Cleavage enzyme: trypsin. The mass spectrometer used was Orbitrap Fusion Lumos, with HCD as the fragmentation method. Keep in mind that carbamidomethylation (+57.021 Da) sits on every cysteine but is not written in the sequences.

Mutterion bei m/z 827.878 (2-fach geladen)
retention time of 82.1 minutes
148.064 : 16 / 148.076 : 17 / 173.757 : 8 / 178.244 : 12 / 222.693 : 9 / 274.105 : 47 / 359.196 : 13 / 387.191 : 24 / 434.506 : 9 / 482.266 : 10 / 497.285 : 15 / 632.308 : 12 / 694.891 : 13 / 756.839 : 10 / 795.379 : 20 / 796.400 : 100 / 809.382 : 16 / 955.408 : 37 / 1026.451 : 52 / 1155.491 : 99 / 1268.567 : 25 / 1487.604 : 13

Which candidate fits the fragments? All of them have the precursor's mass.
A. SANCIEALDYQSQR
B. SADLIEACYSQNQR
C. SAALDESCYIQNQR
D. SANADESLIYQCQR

It is B, SADLIEACYSQNQR. Matching the b and y ions to the spectrum gives 0 for A, 8 for B, 0 for C and 0 for D.

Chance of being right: 0.99
Assignments: 632.308: y5, 795.379: y6, 955.408: y7, 1026.451: y8, 1155.491: y9, 1268.567: y10, 274.105: b3, 387.191: b4, 482.266: b5-H2O, 359.196: a4